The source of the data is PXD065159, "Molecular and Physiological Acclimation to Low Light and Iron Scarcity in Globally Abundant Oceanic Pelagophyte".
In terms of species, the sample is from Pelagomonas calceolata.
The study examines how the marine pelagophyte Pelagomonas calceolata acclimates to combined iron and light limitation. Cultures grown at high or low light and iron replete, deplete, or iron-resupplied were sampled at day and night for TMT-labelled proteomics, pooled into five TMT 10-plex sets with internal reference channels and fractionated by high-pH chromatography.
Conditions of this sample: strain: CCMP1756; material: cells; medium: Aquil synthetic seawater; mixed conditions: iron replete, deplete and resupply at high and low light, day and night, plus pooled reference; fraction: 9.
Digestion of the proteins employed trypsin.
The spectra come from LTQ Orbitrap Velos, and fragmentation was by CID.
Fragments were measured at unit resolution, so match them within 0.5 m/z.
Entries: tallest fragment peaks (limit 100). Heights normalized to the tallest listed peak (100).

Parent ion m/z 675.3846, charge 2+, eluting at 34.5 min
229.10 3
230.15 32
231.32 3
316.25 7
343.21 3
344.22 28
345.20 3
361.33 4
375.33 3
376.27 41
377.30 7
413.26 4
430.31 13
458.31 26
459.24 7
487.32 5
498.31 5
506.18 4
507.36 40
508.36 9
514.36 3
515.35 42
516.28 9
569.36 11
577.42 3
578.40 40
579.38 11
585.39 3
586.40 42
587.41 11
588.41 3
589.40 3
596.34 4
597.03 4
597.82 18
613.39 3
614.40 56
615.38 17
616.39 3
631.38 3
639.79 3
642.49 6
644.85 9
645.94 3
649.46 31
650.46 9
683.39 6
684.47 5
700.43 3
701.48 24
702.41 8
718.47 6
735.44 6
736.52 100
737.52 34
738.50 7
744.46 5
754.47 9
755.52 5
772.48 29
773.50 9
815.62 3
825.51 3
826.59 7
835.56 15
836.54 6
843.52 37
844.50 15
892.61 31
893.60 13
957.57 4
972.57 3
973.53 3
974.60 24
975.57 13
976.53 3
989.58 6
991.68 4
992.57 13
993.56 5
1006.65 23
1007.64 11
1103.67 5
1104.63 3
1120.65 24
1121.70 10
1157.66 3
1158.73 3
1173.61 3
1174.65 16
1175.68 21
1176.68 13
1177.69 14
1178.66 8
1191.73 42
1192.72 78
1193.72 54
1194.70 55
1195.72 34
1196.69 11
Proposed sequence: (tmt)-NNGVSAAMK(tmt)
Estimated probability: 99%
Chemical formula: C51[13C]8H102N14[15N]2O17S
Error: +0.6 ppm
Bonds covered: 8 of 8
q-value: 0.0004
From protein: RING-type domain-containing protein (PECAL_4P23710, A0A8J2WZU0)
Taxon: Pelagomonas calceolata
Stretches of unproven order: none
Peak assignments: 736.52 (y5), 614.40 (b4), 515.35 (b3), 376.27 (y1), 507.36 (y2), 578.40 (y3), 843.52 (b7), 737.52 (y5 isotope), 649.46 (y4), 892.61 (y7), 772.48 (b6), 344.22 (b1), 458.31 (b2), 974.60 (b8), 701.48 (b5), 1006.65 (y8), 615.38 (b4 isotope), 844.50 (b7 isotope), 835.56 (y6), 893.60 (y7 isotope), 430.31 (a2), 975.57 (b8 isotope), 1007.64 (y8 isotope), 579.38 (y3 isotope), 754.47 (b6-H2O), 650.46 (y4 isotope), 516.28 (b3 isotope), 773.50 (b6 isotope), 508.36 (y2 isotope), 702.41 (b5 isotope), 316.25 (a1), 459.24 (b2 isotope), 377.30 (y1 isotope), 826.59 (b7-NH3), 683.39 (b5-H2O), 836.54 (y6 isotope), 718.47 (y5-H2O), 989.58 (y8-NH3), 744.46 (a6), 487.32 (a3), 498.31 (b3-NH3), 957.57 (b8-NH3), 596.34 (b4-H2O), 825.51 (b7-H2O)